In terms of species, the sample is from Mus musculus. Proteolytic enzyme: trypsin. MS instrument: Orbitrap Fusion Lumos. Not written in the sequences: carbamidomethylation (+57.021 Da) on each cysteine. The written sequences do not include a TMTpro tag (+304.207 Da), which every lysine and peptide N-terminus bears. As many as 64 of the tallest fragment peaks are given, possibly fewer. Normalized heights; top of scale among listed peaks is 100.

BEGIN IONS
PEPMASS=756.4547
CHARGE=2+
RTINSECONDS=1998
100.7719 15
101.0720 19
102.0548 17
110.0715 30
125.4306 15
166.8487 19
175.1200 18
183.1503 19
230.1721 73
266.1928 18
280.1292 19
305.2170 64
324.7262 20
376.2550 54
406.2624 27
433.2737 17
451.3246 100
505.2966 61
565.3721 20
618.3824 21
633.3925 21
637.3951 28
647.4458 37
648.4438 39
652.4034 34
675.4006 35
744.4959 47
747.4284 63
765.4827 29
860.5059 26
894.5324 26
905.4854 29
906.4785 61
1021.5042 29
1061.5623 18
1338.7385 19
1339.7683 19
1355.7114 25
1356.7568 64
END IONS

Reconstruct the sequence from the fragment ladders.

The precursor has m/z 756.4547 and charge 2+, which gives a neutral mass of 1510.895 Da.

y series (read from the C-terminus; start 19.018, water plus a proton):
y1 451.3246: +432.3068 = K(+304.21)
y2 565.3721: +114.0475 = N
y3 652.4034: +87.0313 = S
y4 765.4827: +113.0793 = L/I
y5 894.5324: +129.0497 = E
Beyond the last y ion, up to the whole peptide (MH+): 617.37 = residues left unassigned

b series, read from the N-terminus, beginning at a proton (1.007):
b1 376.2550: +375.2477 = A with the terminal +304.21
b2 505.2966: +129.0416 = E
b3 618.3824: +113.0858 = L/I
b4 747.4284: +129.0460 = E
b5 860.5059: +113.0775 = L/I
Whole peptide (MH+, less water) minus the last b ion: 633.39 = residues left unassigned

We match the spectrum to AELEISNK, calculated mass 1510.885 Da. Note that the steps do not separate L from I.

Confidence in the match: firm, 99%
Marked peaks: immonium E (102.0548), intact tag (305.2170), b1 (376.2550), y1 (451.3246), b2 (505.2966), y2 (565.3721), b3 (618.3824), y3 (652.4034), b4 (747.4284), y4 (765.4827), b5 (860.5059), y5 (894.5324)